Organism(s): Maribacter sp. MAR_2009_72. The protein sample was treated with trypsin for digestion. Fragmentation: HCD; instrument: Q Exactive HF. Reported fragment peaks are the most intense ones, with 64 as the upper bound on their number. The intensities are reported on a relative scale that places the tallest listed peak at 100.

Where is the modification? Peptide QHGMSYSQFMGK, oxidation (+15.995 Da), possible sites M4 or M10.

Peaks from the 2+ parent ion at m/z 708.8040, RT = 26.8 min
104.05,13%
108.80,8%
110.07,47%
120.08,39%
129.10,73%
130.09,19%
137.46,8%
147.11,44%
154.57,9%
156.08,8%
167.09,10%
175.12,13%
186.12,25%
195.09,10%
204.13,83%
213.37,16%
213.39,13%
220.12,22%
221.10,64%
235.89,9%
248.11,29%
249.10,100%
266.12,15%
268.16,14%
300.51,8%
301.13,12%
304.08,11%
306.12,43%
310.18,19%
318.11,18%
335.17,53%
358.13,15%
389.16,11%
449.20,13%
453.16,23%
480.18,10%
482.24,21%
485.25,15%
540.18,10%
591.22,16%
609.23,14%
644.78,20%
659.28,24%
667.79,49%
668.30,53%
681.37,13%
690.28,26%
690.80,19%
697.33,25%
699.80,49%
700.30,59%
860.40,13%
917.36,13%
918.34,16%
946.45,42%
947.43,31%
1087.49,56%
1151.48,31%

The peptide is QHGM(+15.99)SYSQFMGK, with the modification on M4. Agreement with y3 at 335.17, y6 at 697.33 and y8 at 947.43 is found for M4 but not for M10.

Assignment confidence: 0.99
Labelled peaks:
b2-NH3	249.10
y2	204.13
y1-H2O	129.10
parent-NH3²⁺	700.30
y10-CH4SO	1087.49
y3	335.17
parent-H2O²⁺	699.80
imm H	110.07
y1	147.11
b3-NH3	306.12
imm F	120.08
y10	1151.48
y8	947.43
b2-H2O	248.11
y2-H2O	186.12
y6	697.33
b4-NH3	453.16
y4	482.24
y11²⁺	644.78
y1-NH3	130.09
b8-NH3	918.34
b2	266.12
b8-H2O	917.36
y7	860.40
imm M	104.05
internal-HG	195.09
b5-NH3	540.18